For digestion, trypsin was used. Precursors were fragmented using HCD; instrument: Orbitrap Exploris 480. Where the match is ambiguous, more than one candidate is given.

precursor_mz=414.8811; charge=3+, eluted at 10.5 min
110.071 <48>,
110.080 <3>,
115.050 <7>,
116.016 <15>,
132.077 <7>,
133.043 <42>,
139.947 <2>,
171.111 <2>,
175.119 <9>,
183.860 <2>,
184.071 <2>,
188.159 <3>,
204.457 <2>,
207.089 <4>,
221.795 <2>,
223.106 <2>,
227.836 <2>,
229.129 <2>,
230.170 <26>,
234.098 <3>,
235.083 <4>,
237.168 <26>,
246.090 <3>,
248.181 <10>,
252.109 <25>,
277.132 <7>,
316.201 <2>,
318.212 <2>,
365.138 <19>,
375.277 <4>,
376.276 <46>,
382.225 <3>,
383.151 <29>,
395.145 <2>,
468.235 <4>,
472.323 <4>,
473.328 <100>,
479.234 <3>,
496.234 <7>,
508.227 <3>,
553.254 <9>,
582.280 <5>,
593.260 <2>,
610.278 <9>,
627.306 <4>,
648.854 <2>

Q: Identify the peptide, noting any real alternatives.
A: HNMLGGC(cam)PK(tmt)
ID confidence: 99%

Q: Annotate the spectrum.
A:
- imm(H), 110.071
- int(GG), 115.050
- imm(C(cam)), 133.043
- int(LG), 171.111
- tag ion, 230.170
- b2-H2O, 234.098
- b2-NH3, 235.083
- y2²⁺, 237.168
- int(NM), 246.090
- b2, 252.109
- b5²⁺, 277.132
- b3-H2O, 365.138
- y1, 376.276
- b3, 383.151
- y2, 473.328
- b4, 496.234
- b5, 553.254
- a6, 582.280
- b6, 610.278

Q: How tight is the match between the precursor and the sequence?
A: Calculated m/z: 414.8810; error: +0.2 ppm.

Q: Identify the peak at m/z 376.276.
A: The signal at m/z 376.276 is annotated y1: the last residue (K), charge 1+.

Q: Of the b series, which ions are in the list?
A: b2, b3, b4, b5 and b6.